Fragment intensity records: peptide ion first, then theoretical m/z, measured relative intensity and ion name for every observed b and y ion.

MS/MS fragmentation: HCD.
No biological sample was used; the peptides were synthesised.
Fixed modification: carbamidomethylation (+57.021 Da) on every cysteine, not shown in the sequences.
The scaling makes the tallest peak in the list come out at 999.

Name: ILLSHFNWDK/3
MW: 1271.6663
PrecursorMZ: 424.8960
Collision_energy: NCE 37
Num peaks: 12
147.11 808 y1
227.18 407 b2
262.14 613 y2
423.70 823 y6(2+)
448.22 509 y3
467.21 382 y7(2+)
523.76 85 y8(2+)
562.26 612 y4
709.33 999 y5
846.39 211 y6
933.42 282 y7
1046.51 39 y8

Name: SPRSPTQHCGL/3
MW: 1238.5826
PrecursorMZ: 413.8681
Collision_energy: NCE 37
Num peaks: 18
132.10 523 y1
171.10 79 b3(2+)
185.09 70 b2
189.12 172 y2
214.62 143 b4(2+)
263.14 72 b5(2+)
341.19 737 b3
349.15 493 y3
428.23 999 b4
446.23 325 b8(2+)
486.21 338 y4
526.24 57 b9(2+)
554.75 79 b10(2+)
576.78 87 y10(2+)
614.27 54 y5
626.33 212 b6
754.38 997 b7
891.44 103 b8

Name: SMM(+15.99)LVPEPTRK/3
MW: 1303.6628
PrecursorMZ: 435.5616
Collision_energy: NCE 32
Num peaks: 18
147.11 71 y1
219.08 87 b2
251.16 182 y4(2+)
303.21 108 y2
315.68 8 y5(2+)
364.21 306 y6(2+)
366.12 288 b3
404.26 84 y3
413.74 39 y7(2+)
479.20 169 b4
501.31 999 y4
543.80 29 y9(2+)
578.27 87 b5
630.36 115 y5
675.32 16 b6
727.41 884 y6
826.48 82 y7
939.56 27 y8

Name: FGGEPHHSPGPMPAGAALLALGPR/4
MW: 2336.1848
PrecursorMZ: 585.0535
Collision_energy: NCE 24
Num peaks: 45
175.12 28 y1
205.10 3 b2
221.64 11 y4(2+)
257.16 14 y5(2+)
272.17 70 y2
313.70 51 y6(2+)
329.19 593 y3
370.24 20 y7(2+)
391.16 12 b4
405.76 3 y8(2+)
411.18 3 b12(3+)
425.19 3 b8(2+)
442.28 403 y4
443.53 5 b13(3+)
467.21 5 b14(3+)
486.22 38 b15(3+)
502.22 10 b10(2+)
509.90 59 b16(3+)
513.31 612 y5
533.58 75 b17(3+)
550.75 10 b11(2+)
553.84 15 y12(2+)
571.27 70 b18(3+)
608.97 60 b19(3+)
616.27 95 b12(2+)
626.40 351 y6
632.65 25 b20(3+)
664.80 4 b13(2+)
700.31 41 b14(2+)
728.82 155 b15(2+)
739.48 95 y7
762.33 5 b7
764.34 364 b16(2+)
799.86 999 b17(2+)
810.52 44 y8
849.36 15 b8
856.40 712 b18(2+)
881.56 7 y9
912.95 132 b19(2+)
938.58 15 y10
948.46 157 b20(2+)
1003.44 3 b10
1009.62 5 y11
1106.67 3 y12
1231.53 22 b12

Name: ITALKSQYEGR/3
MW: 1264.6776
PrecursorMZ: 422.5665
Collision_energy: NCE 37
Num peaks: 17
175.12 71 y1
181.10 2 y3(2+)
215.14 50 b2
232.14 227 y2
286.18 11 b3
361.18 63 y3
434.22 132 y7(2+)
490.76 28 y8(2+)
517.78 3 b9(2+)
524.25 145 y4
526.28 15 y9(2+)
576.80 12 y10(2+)
652.30 154 y5
739.34 999 y6
867.43 327 y7
980.52 86 y8
1051.55 6 y9

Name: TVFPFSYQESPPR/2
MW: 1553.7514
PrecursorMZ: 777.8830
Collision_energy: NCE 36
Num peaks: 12
175.12 306 y1
201.12 736 b2
369.22 327 y3
456.26 319 y4
585.30 366 y5
604.29 232 y10(2+)
713.36 234 y6
876.42 201 y7
963.45 751 y8
1110.52 631 y9
1207.57 999 y10
1354.64 201 y11

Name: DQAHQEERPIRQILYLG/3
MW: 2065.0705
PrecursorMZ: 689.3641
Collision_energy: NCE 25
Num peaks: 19
189.12 388 y2
244.09 366 b2
315.13 87 b3
352.19 52 y3
452.19 119 b4
497.72 88 b8(2+)
580.25 44 b5
614.88 38 y10(2+)
679.40 454 y11(2+)
680.84 194 b11(2+)
709.29 167 b6
743.92 99 y12(2+)
801.41 43 b13(2+)
807.95 299 y13(2+)
857.95 242 b14(2+)
876.48 392 y14(2+)
912.00 661 y15(2+)
939.48 999 b15(2+)
1072.65 53 y9

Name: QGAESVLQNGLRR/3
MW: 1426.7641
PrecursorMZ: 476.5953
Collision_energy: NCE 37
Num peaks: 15
175.12 657 y1
186.09 54 b2
308.19 206 y5(2+)
372.22 202 y6(2+)
428.76 627 y7(2+)
478.29 300 y8(2+)
501.33 41 y4
521.81 999 y9(2+)
586.33 396 y10(2+)
615.37 193 y5
621.85 250 y11(2+)
627.33 34 b12(2+)
650.36 315 y12(2+)
743.43 91 y6
856.51 52 y7

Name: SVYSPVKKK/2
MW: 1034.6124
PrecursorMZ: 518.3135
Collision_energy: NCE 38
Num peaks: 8
147.11 999 y1
187.11 359 b2
275.21 313 y2
300.22 182 y5(2+)
403.30 228 y3
599.42 474 y5
686.46 275 y6
849.52 330 y7

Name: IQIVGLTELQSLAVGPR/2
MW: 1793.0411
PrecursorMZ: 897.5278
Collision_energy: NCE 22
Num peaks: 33
175.12 18 y1
242.15 603 b2
272.17 106 y2
329.19 999 y3
355.23 596 b3
428.26 245 y4
454.30 371 b4
499.30 420 y5
511.32 163 b5
612.38 150 y6
624.41 296 b6
670.88 9 y13(2+)
699.41 343 y7
720.41 81 y14(2+)
725.46 139 b7
776.96 206 y15(2+)
827.47 334 y8
840.99 51 y16(2+)
854.50 158 b8
940.56 295 y9
967.58 152 b9
1069.60 262 y10
1095.64 122 b10
1170.65 502 y11
1182.67 69 b11
1283.73 101 y12
1295.76 72 b12
1340.75 497 y13
1366.79 83 b13
1439.82 284 y14
1465.86 187 b14
1522.88 16 b15
1552.91 133 y15

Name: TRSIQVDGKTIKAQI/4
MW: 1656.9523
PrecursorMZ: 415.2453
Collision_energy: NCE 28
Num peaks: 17
132.10 238 y1
258.16 151 b2
260.16 68 y2
293.67 186 b5(2+)
331.20 46 y3
345.19 609 b3
358.22 33 y10(3+)
429.77 327 y8(2+)
458.27 999 b4
487.29 585 y9(2+)
536.82 724 y10(2+)
572.38 147 y5
586.33 470 b5
600.85 148 y11(2+)
673.42 234 y6
858.54 45 y8
973.57 35 y9

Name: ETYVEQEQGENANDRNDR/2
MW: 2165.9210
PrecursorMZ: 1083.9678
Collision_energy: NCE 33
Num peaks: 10
175.12 999 y1
394.16 167 b3
404.19 105 y3
493.23 120 b4
560.29 577 y4
644.78 433 y11(2+)
773.34 862 y13(2+)
837.86 113 y14(2+)
974.44 114 y8
1019.45 579 y17(2+)

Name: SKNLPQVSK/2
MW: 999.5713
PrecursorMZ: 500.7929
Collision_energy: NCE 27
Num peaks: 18
147.11 359 y1
216.13 593 b2
234.14 189 y2
330.18 145 b3
333.21 86 y3
334.69 8 b6(2+)
384.22 98 b7(2+)
427.74 8 b8(2+)
443.26 282 b4
457.28 149 y8(2+)
461.27 33 y4
540.31 52 b5
558.32 899 y5
668.37 40 b6
671.41 264 y6
767.44 94 b7
785.45 999 y7
854.47 140 b8